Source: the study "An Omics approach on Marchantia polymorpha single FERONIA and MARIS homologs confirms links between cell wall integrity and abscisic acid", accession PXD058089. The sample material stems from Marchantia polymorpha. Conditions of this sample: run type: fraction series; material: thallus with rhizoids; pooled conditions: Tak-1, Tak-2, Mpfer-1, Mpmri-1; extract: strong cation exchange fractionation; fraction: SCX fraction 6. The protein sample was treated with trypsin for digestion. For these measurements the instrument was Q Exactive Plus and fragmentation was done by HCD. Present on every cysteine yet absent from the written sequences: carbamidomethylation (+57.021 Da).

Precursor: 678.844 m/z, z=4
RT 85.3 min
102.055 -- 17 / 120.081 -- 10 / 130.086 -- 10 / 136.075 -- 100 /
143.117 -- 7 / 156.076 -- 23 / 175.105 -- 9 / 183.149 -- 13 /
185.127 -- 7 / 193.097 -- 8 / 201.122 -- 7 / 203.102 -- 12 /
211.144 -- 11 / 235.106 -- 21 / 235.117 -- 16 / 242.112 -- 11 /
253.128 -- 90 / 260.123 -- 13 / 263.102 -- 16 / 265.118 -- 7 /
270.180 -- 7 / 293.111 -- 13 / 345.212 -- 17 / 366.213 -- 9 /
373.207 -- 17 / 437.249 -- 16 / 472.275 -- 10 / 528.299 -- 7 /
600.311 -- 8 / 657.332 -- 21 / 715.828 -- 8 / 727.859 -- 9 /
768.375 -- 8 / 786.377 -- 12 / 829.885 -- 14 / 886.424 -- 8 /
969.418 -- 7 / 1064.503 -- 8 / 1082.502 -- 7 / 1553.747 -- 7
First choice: TTGIVLDSGDGVTHTVPIYEGYALPH (confidence 0.99)
Modifications: none
Share of listed intensity explained: 81%
Bond coverage: 13 of 25
Precursor neutral mass: 2711.347 Da
Termini: one end was not made by the enzyme
Order not shown by the fragments: D7-T15, V16-Y19
Peak annotations: y1+ = 156.076 | y2+ = 253.128 | y3+ = 366.213 | y4+ = 437.249 | y5+ = 600.311 | y6+ = 657.332 | y7+ = 786.377 | y20++ = 1064.503 | b2+ = 203.102 | b3+ = 260.123 | b4+ = 373.207 | b5+ = 472.275 | b15++ = 727.859 | y2-H2O+ = 235.117 | b3-H2O+ = 242.112 | a2+ = 175.105 | a4+ = 345.212 | internal PI-CO = 183.149 | internal AL = 185.127 | internal VT = 201.122 | internal PI = 211.144 | internal YA = 235.106 | internal YE-CO = 265.118 | internal GIV = 270.180 | internal YE = 293.111 | imm(E) = 102.055 | imm(Y) = 136.075